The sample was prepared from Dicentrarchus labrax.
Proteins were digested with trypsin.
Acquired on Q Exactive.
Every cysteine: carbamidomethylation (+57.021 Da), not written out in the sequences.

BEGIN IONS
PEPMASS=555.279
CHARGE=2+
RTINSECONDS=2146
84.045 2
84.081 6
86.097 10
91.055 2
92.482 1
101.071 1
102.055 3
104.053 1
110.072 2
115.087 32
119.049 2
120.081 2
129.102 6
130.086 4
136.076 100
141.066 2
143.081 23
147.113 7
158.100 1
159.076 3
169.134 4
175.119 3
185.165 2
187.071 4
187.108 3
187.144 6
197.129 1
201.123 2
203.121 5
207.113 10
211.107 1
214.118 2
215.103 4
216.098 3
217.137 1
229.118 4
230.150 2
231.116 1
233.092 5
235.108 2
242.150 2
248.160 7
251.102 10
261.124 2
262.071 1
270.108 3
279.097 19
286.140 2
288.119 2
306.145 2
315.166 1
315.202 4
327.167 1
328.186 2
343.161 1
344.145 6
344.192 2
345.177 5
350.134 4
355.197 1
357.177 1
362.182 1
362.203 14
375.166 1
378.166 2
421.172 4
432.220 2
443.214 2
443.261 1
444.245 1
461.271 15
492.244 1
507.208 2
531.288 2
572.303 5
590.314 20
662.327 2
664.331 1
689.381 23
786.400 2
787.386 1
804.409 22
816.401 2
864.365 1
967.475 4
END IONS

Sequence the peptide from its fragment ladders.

Given a precursor m/z of 555.279 and a charge of 2+, the neutral mass equals 1108.543 Da.

y ladder, read from the C-terminal end, beginning with water plus a proton (19.018):
y1 147.113: +128.095 = K
y2 248.160: +101.047 = T
y3 362.203: +114.043 = N
y4 461.271: +99.068 = V
y5 590.314: +129.043 = E
y6 689.381: +99.067 = V
y7 804.409: +115.028 = D
y8 967.475: +163.066 = Y
Step from the last y ion to MH+: 142.08 = tentatively A + A

From a start of one proton (1.007), the b ions read from the N-terminal end:
b2 143.081: +142.074 = tentatively A + A
b3 306.145: +163.064 = Y
b4 421.172: +115.027 = D

These singly charged ions give only part of the sequence: [142.074]YDVEVNTK.

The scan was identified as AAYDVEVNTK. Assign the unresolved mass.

142.074: AA, 142.074 by calculation
Total: 1108.540 Da calculated, 1108.543 Da from the precursor.

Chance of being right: 0.99
Peaks accounted for: 84.045 immonium E-H2O | 84.081 immonium K-NH3 | 102.055 immonium E | 115.087 a2 | 129.102 y1-H2O | 130.086 y1-NH3 | 136.076 immonium Y | 143.081 b2 | 147.113 y1 | 187.108 int DV-CO | 201.123 int VE-CO | 207.113 int AY-CO | 211.107 int VE-H2O | 214.118 int VN | 215.103 int DV | 216.098 int NT | 229.118 int VE | 230.150 y2-H2O | 235.108 int AY | 248.160 y2 | 251.102 int YD-CO | 279.097 int YD | 306.145 b3 | 315.166 int VNT | 328.186 int VEV | 343.161 int EVN | 344.145 int DVE | 344.192 y3-H2O | 345.177 y3-NH3 | 350.134 int AYD | 362.203 y3 | 378.166 int YDV | 421.172 b4 | 443.214 int DVEV | 443.261 y4-H2O | 444.245 y4-NH3 | 461.271 y4 | 507.208 int YDVE | 572.303 y5-H2O | 590.314 y5 | 689.381 y6 | 786.400 y7-H2O | 787.386 y7-NH3 | 804.409 y7 | 967.475 y8